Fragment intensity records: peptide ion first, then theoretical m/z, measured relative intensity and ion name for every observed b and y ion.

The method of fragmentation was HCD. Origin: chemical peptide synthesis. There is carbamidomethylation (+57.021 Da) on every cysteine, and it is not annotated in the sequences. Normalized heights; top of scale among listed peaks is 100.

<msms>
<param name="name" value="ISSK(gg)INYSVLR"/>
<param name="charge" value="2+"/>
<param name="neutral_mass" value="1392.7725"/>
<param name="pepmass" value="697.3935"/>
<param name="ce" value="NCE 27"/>
<m_z>175.119 201.123 288.203 387.271 474.303 530.293 553.819 597.336 637.367 640.852 643.377 751.410 757.420 864.494 920.484 1007.516 1106.632 1193.664 1219.668 1280.696</m_z>
<height>16 9 14 5 27 22 23 83 24 66 22 100 5 91 7 2 14 20 3 11</height>
<annotation>"y1+" "b2+" "y2+" "y3+" "y4+" "b4+" "y8++" "y9++" "y5+" "y10++" "b5+" "y6+" "b6+" "y7+" "b7+" "b8+" "y8+" "y9+" "b10+" "y10+"</annotation>
</msms>

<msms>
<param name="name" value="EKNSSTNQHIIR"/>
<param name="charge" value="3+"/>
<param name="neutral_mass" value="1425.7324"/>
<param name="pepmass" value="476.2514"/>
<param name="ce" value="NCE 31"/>
<m_z>175.119 258.145 269.677 288.203 333.706 372.188 390.727 401.287 484.767 528.283 538.346 585.305 666.405 761.342 780.448 881.495 889.401 968.527 1055.559</m_z>
<height>40 7 29 59 2 8 14 80 44 68 100 72 27 2 31 25 3 25 7</height>
<annotation>"y1+" "b2+" "y4++" "y2+" "y5++" "b3+" "y6++" "y3+" "y8++" "y9++" "y4+" "y10++" "y5+" "b7+" "y6+" "y7+" "b8+" "y8+" "y9+"</annotation>
</msms>

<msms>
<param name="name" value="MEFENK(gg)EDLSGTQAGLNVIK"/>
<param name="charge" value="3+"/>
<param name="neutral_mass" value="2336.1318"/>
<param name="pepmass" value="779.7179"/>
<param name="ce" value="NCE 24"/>
<m_z>147.113 260.197 261.090 359.265 408.159 421.758 472.282 473.308 500.793 511.716 537.201 544.309 569.229 586.392 600.851 625.772 643.414 651.244 669.288 697.798 714.451 722.886 748.322 812.351 842.509 843.955 847.870 876.381 893.382 900.976 932.923 943.557 965.497 1000.579 1022.425 1039.032 1087.611 1103.553 1137.452 1200.695 1250.536 1315.722 1337.568 1394.589 1444.764 1495.637</m_z>
<height>20 18 91 8 19 8 9 16 3 3 12 10 11 10 6 10 89 12 14 5 100 4 11 7 51 11 12 6 11 22 2 20 13 56 8 62 51 10 15 6 15 4 11 5 3 3</height>
<annotation>"y1+" "y2+" "b2+" "y3+" "b3+" "y8++" "y9++" "y4+" "y10++" "b7++" "b4+" "y11++" "b8++" "y5+" "y12++" "b9++" "y6+" "b5+" "b10++" "b11++" "y7+" "y14++" "b12++" "b13++" "y8+" "y15++" "b14++" "b15++" "b6+" "y16++" "b16++" "y9+" "y17++" "y10+" "b7+" "y18++" "y11+" "y19++" "b8+" "y12+" "b9+" "y13+" "b10+" "b11+" "y14+" "b12+"</annotation>
</msms>

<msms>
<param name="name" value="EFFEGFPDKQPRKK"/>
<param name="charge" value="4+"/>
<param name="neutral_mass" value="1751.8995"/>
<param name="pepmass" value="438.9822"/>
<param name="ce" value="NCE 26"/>
<m_z>147.113 262.177 277.118 332.870 381.893 392.761 400.900 443.914 450.275 492.937 498.801 528.362 541.960 572.335 600.846 610.251 665.367</m_z>
<height>10 1 25 29 3 15 31 31 6 60 100 5 3 7 59 2 19</height>
<annotation>"y1+" "y6+++" "b2+" "y8+++" "y9+++" "y6++" "y10+++" "y11+++" "y7++" "y12+++" "y8++" "y4+" "y13+++" "y9++" "y10++" "b5+" "y11++"</annotation>
</msms>